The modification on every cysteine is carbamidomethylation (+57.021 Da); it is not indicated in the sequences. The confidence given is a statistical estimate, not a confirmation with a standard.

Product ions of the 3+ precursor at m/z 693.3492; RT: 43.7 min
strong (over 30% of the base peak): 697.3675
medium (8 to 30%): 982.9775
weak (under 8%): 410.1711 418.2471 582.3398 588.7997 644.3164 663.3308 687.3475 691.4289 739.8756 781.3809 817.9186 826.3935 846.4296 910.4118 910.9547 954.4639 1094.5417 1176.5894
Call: IGSEGGVALAEALEHCSHLK
P(correct): 99%
Also possible: -
PTMs: only the fixed ones | Formula: C88H144N26O30S | Calculated monoisotopic mass: 2077.0262 Da | Error: -0.2 ppm | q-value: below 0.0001 | Measured neutral mass: 2077.026 Da | Order taken from the database: G6-V7, A8-E11, A12-L13, C16-K20
Annotation: 644.3164: y5, 687.3475: p-H2O+++, 739.8756: y13++, 781.3809: y6, 817.9186: y15++, 846.4296: y16++, 910.4118: y7, 910.9547: y17++, 954.4639: y18++, 982.9775: y19++, 1094.5417: y9

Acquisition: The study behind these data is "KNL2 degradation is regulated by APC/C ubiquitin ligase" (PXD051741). Source organism: Arabidopsis thaliana. Experimental condition: extract: IgG bead affinity purification, in-gel tryptic digest. Proteolysis was carried out with trypsin. The measurements were made on maXis.